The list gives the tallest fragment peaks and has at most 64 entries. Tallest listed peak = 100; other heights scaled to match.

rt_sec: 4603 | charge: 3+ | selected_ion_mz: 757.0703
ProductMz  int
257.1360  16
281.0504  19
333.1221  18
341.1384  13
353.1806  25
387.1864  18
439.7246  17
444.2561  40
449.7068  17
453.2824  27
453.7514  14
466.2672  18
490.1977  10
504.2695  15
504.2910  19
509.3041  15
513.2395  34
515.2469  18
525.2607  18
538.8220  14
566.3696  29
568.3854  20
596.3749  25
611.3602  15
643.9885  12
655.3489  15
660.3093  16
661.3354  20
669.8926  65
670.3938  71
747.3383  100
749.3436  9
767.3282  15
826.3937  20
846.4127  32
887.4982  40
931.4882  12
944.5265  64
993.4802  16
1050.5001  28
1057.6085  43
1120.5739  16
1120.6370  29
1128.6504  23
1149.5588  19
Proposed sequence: QAIGLLPENALVGFVSFGTQAH (probable, 90%)
Elemental formula: C104H161N27O30; Error: -0.5 ppm; Matched intensity: 32%; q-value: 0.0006; Precursor neutral mass: 2268.189 Da; Termini: one end was not made by the enzyme
Peak annotations:
y5	513.24
y6 +F	660.31
y7 +S	747.34
y8 +V	846.41
y9 +F	993.48
y10 +G	1050.50
y11 +V	1149.56
b6	596.37
b11	1120.64
b4-NH3	353.18
b5-NH3	466.27
a6	568.39

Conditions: Source species: Arabidopsis thaliana. Conditions of this sample: extract: IgG bead affinity purification, in-gel tryptic digest. Digestion was done with trypsin. The experiment used maXis as its mass spectrometer.